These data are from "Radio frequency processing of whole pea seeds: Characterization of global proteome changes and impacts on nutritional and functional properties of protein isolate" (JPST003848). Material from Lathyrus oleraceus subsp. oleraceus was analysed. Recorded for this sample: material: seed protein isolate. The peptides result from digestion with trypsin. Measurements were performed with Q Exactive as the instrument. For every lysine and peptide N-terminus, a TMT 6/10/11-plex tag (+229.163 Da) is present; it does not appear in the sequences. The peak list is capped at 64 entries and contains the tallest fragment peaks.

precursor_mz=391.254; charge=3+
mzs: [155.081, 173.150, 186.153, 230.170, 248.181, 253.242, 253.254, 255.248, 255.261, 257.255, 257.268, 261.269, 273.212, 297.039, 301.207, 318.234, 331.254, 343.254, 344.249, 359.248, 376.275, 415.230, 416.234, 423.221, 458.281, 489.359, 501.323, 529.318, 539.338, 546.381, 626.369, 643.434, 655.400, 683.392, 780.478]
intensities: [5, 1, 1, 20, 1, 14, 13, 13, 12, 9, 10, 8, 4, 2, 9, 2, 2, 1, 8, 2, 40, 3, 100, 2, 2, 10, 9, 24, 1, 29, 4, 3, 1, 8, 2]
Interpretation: ADLPGLK
Estimated confidence: about even
Alternative assignments: ADIPGLK (about even)
Leucine and isoleucine cannot be told apart here.
Measured neutral mass: 1170.740 Da
Fragment assignments, assuming the first:
- internal PG, 155.08
- cleaved tag, 230.17
- a1, 273.21
- b1, 301.21
- y1-17, 359.25
- y1, 376.28
- b2, 416.23
- y2, 489.36
- a3, 501.32
- b3, 529.32
- y3, 546.38
- b4, 626.37
- y4, 643.43
- a5, 655.40
- b5, 683.39